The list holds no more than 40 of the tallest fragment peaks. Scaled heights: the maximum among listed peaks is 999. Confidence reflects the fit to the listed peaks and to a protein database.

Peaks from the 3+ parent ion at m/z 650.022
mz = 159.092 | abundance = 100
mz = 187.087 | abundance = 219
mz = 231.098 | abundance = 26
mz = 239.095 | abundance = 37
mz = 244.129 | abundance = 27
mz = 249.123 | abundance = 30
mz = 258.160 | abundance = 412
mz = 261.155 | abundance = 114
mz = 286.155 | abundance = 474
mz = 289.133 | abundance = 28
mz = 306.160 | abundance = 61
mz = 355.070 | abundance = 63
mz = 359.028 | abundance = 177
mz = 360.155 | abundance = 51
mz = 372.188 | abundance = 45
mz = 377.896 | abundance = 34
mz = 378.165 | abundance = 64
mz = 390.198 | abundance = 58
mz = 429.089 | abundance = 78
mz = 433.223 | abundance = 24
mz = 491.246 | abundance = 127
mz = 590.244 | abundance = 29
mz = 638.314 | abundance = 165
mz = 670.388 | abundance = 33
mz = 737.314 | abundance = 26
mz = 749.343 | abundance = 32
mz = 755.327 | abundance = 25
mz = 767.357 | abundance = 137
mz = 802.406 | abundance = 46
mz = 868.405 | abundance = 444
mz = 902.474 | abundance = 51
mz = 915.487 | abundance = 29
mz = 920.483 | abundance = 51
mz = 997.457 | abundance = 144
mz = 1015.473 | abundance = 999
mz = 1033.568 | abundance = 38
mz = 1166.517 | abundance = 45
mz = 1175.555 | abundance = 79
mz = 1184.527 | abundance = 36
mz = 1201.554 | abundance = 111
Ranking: {"DRILTAYSILNANLENK": "90%"}
Backbone bonds with an ion: 6 of 16 | Protein match: Putative membrane protein (NCAV_0243, A0A2K5AP76) | Protein positions: 229-245 | Species: Candidatus Nitrosocaldus | Precursor neutral mass: 1947.044 Da
Interpreted peaks: 187.09 -> y3-NH3(2+), 261.16 -> y2, 390.20 -> y3, 920.48 -> b8, 902.47 -> b8-H2O, 802.41 -> y7, 372.19 -> y3-H2O, 1033.57 -> b9, 670.39 -> b6, 915.49 -> y8, 244.13 -> y2-NH3

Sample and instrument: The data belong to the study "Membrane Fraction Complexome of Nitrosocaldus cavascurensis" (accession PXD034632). The analysed material came from Candidatus Nitrosocaldus cavascurensis. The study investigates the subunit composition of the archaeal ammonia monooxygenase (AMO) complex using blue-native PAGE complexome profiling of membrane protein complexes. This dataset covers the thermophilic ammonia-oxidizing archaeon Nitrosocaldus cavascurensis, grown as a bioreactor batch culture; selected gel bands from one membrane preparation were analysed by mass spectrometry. Proteolysis was carried out with trypsin. Acquisition was done on Q Exactive HF. Fragment peaks have been charge-reduced to 1+ wherever their charge could be determined.